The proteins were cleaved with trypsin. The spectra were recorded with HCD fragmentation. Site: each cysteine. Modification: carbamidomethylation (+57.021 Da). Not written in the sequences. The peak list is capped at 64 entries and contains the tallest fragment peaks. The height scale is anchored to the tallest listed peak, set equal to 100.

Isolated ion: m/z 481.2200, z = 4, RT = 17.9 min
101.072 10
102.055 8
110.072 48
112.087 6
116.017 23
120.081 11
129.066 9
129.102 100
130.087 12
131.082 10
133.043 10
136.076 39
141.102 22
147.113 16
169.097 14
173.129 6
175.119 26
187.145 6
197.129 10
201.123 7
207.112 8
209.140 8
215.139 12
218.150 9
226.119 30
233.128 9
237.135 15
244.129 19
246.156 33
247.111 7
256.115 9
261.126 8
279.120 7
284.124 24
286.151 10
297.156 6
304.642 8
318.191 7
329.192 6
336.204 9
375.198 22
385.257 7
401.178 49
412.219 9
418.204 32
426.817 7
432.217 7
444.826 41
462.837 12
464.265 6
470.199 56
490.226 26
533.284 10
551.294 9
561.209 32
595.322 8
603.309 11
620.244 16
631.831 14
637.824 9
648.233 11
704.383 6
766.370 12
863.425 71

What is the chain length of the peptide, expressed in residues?
Length: 16 residues.

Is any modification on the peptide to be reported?
No.

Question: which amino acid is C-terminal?
Arginine, written R.

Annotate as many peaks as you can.
ion	m/z
imm E	102.055
imm R-NH3	112.087
imm C(cam)	133.043
imm Y	136.076
y_1	175.119
y_2	246.156
internal PAD	284.124
b_2	286.151
y_3	375.198
b_3	401.178
internal PADK	412.219
y_7++	432.217
y_4	490.226
b_4	561.209
y_5	603.309
y_11++	637.824
y_6	766.370
y_7	863.425

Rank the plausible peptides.
REDCSPADKPYIDEAR (90%)

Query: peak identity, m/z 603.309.
It is y_5 at m/z 603.309: the last 5 residues (IDEAR), charge 1+.

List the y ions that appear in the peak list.
y1, y2, y3, y4, y5, y6, y7 and y11.

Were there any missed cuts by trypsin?
1, C-terminal to R1.

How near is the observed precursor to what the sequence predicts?
The calculated m/z equals 481.2232; accordingly, the error equals -6.6 ppm.